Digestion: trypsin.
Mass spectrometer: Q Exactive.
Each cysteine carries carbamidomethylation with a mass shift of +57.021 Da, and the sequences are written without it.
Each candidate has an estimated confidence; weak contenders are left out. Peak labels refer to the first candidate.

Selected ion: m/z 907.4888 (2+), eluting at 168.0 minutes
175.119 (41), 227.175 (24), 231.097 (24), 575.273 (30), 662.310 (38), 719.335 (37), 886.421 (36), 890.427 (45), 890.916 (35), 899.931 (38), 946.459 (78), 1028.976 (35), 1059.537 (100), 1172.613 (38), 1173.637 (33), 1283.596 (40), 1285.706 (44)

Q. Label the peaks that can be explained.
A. 175.119 (y1 +R), 575.273 (y5), 662.310 (y6 +S), 719.335 (y7 +G), 946.459 (y9 +NL), 1059.537 (y10 +L), 1172.613 (y11 +L), 1285.706 (y12 +L), 231.097 (b2 +TE), 227.175 (LL internal)

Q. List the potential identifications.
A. TENALLLLNLGSPDSTR
Conf.: 0.99

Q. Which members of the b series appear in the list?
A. b2.

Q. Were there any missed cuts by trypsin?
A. Missed cleavages: none.

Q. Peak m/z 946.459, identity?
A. m/z: 946.459 | Ion: y9 | Description: the last 9 residues (NLGSPDSTR), charge 1+